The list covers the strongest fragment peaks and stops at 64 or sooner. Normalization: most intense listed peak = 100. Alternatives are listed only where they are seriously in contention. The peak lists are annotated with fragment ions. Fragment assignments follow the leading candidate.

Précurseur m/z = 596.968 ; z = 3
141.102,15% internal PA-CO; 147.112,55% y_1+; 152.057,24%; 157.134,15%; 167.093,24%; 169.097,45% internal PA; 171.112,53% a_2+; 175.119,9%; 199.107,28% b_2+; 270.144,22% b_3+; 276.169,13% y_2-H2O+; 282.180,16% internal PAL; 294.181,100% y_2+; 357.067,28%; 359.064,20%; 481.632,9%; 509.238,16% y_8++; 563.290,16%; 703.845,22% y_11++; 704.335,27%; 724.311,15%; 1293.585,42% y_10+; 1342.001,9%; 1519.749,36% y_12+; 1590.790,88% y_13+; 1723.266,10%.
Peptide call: TPALIFEH(cam)VNNSDFK
How sure: 0.70
Lower-ranked matches: -
Observed mass: 1787.882 Da

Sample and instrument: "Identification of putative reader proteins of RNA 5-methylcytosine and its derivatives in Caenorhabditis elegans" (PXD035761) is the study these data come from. Sample: Caenorhabditis elegans. The sample: material: whole worm lysate, RNA bait pulldown; time: gravid adult; medium: NGM plates with E. coli HB101. The proteins underwent trypsin digestion. Analysis was carried out on Q Exactive. The software merged each recognised isotope cluster into one peak at charge 1.